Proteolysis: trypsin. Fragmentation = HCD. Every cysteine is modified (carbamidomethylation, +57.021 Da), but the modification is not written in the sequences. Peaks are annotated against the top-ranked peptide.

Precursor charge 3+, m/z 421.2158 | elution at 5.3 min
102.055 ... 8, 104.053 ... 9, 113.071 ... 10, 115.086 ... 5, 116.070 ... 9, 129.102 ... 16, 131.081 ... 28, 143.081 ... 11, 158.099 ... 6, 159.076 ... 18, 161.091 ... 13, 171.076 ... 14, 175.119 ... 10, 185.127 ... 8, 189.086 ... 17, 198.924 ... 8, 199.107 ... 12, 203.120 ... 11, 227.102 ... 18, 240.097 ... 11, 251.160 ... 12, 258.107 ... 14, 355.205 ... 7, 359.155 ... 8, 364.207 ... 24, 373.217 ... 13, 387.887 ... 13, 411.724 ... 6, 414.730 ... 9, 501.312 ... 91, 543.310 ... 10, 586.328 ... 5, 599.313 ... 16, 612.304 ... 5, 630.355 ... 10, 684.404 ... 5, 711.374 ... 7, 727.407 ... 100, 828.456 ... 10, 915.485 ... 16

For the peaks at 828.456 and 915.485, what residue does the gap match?
The gap comes to 87.029. The residue that fits is serine (S), residue mass 87.032.

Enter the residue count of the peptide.
Residues: 12.

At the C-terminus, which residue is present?
K, lysine.

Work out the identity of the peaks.
y4 501.312 | y4++ 251.160 | y5 +E 630.355 | y6 +P 727.407 | y6++ 364.207 | y7 +T 828.456 | y7++ 414.730 | y8 +S 915.485 | b2 +AS 159.076 | y1-H2O 129.102 | y6-H2O++ 355.205 | a2 131.081 | ST-CO internal 161.091 | ST-H2O internal 171.076 | ST internal 189.086 | TP internal 199.107 | PE internal 227.102 | imm. E 102.055

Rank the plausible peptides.
ASSTSTPEPTRK
ID confidence: near certain

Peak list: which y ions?
y4, y5, y6, y7 and y8.

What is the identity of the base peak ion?
Peak at m/z 727.407, assigned y6: the last 6 residues (PEPTRK), charge 1+.

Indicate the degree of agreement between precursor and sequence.
m/z calculated: 421.2176. Resulting error: -4.3 ppm.